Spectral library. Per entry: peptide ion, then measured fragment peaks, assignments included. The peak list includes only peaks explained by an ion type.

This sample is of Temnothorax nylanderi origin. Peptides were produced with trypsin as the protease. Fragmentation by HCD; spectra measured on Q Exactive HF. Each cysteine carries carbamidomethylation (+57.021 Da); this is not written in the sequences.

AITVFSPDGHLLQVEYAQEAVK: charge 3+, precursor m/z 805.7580
* 173.129/81 [int TV-CO]
* 185.128/81 [b2]
* 201.124/47 [int TV]
* 246.181/28 [y2]
* 268.165/100 [b3-H2O]
* 286.177/55 [b3]
* 317.220/27 [y3]
* 367.236/36 [b4-H2O]
* 385.249/16 [b4]
* 520.250/20 [int PDGHL]
* 645.356/21 [y6]
* 808.424/32 [y7]
* 898.963/56 [y16(2+)]
* 937.467/43 [y8]
* 942.482/59 [y17(2+)]
* 1007.017/24 [y18-H2O(2+)]
* 1016.015/39 [y18(2+)]
* 1016.509/65 [y18(2+) 13C]
* 1036.548/18 [y9]
* 1116.076/34 [y20(2+)]
* 1164.598/36 [y10]
* 1277.675/59 [y11]
How sure: firm, 99%

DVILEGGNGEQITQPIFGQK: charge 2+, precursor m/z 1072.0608
* 187.108/21 [a2]
* 199.180/6 [int IL-CO]
* 215.103/44 [b2]
* 227.175/8 [int IL]
* 243.136/7 [int LE]
* 328.186/55 [b3]
* 332.196/30 [y3]
* 441.270/11 [b4]
* 479.264/31 [y4]
* 689.398/100 [y6]
* 800.436/14 [y7-NH3]
* 817.461/9 [y7]
* 918.511/22 [y8]
* 1031.582/20 [y9]
* 1573.807/27 [y15]
* 1702.812/9 [y16]
How sure: firm, 99%